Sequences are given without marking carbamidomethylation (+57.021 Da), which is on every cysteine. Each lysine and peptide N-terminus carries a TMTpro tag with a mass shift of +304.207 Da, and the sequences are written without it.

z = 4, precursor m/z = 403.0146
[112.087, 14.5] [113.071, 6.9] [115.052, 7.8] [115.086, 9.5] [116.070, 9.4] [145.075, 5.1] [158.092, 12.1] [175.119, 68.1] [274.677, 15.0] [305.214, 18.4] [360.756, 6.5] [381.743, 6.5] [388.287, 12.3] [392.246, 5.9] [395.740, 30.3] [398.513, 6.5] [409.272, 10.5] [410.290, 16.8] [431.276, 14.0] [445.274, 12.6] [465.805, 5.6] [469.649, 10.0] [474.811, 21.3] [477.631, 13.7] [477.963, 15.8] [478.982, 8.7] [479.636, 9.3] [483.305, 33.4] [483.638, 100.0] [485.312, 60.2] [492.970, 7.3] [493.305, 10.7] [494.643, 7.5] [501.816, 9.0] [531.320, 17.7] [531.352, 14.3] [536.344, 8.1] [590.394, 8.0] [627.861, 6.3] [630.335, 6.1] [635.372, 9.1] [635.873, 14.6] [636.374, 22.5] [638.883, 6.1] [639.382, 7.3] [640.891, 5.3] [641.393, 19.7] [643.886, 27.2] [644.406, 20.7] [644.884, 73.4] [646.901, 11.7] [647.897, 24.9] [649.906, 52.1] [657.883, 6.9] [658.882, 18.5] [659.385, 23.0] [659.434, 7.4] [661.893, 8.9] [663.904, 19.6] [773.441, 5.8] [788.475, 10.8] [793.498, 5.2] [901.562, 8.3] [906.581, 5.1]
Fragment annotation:
m/z 175.119: y1+
m/z 360.756: y3++
m/z 410.290: y4++
m/z 474.811: y5++
m/z 531.352: y6++
m/z 392.246: b1+
m/z 274.677: b2++
m/z 395.740: b4++
m/z 445.274: b5++
m/z 501.816: b6++
m/z 478.982: b7+++
m/z 158.092: y1-NH3+
m/z 590.394: y2-NH3+
m/z 465.805: y5-H2O++
m/z 531.320: b2-NH3+
m/z 644.406: b3-NH3+
m/z 773.441: b4-NH3+
m/z 493.305: b6-NH3++
m/z 398.513: precursor-H2O++++
m/z 112.087: Imm-R-NH3
m/z 305.214: cleaved tag
Possible peptides:
  SRIEVLKR, 99%
Chemical formula: C59[13C]14H131N17[15N]4O18 | Precursor error: -2.4 ppm | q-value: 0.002 | Source protein: Fibrinogen alpha chain (FGA, P02671) | Species: Homo sapiens

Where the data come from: Sample species: Homo sapiens. Proteins were cut into peptides with trypsin. Peptides were fragmented with HCD and the spectra were recorded on Orbitrap Exploris 480.